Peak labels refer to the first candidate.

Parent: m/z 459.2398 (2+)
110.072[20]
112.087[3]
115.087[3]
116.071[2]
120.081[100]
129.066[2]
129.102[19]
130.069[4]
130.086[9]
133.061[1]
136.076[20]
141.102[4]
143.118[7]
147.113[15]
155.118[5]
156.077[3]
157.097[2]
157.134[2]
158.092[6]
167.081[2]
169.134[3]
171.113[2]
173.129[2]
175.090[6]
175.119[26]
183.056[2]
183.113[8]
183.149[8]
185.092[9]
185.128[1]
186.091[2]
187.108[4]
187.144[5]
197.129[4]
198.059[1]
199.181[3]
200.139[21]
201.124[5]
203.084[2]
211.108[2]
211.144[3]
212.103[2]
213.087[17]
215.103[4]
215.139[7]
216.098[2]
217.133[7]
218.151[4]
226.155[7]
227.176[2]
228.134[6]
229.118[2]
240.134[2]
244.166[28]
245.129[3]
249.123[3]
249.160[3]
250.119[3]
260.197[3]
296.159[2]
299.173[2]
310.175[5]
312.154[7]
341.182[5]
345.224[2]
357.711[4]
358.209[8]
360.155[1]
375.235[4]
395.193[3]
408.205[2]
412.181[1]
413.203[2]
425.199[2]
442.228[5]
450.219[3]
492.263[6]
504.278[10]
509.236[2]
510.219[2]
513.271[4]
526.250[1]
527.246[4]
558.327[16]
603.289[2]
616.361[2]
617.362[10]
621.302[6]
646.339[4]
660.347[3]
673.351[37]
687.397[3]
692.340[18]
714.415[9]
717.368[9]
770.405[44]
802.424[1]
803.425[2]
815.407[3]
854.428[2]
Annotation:
- y1 +K, 147.113
- y2 +P, 244.166
- y3 +N, 358.209
- y5 +VT, 558.327
- y6 +D, 673.351
- y7 +P, 770.405
- b2 +FP, 245.129
- b3 +D, 360.155
- y1-18, 129.102
- y1-17, 130.086
- y2-18, 226.155
- y3-17, 341.182
- y4-17, 442.228
- a2, 217.133
- int PDV, 312.154
- int PDVT, 413.203
- int PDVTN, 527.246
- Imm-F, 120.081
Candidates, best first:
  FPDVTNPK [very strong]
Calculated monoisotopic mass: 916.4654 Da; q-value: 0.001; Observed mass: 916.465 Da; Order not shown by the fragments: V4-T5

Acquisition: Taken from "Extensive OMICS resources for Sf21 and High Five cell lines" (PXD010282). The study covers Spodoptera frugiperda and Trichoplusia ni. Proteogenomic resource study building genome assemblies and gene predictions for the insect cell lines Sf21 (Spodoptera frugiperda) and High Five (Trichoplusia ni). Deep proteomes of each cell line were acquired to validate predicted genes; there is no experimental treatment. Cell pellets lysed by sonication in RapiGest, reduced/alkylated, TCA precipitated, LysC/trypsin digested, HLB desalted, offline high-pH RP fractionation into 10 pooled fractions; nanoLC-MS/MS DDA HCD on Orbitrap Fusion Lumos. Recorded for this sample: strain: Sf21; material: cells; extract: tryptic peptides, high pH reversed-phase prefractionated; method: MaxQuant Andromeda peak list, HCD FTMS. Peptides were generated by digestion with trypsin. The peak lists were processed by MaxQuant, which moves fragments of known charge to their 1+ m/z.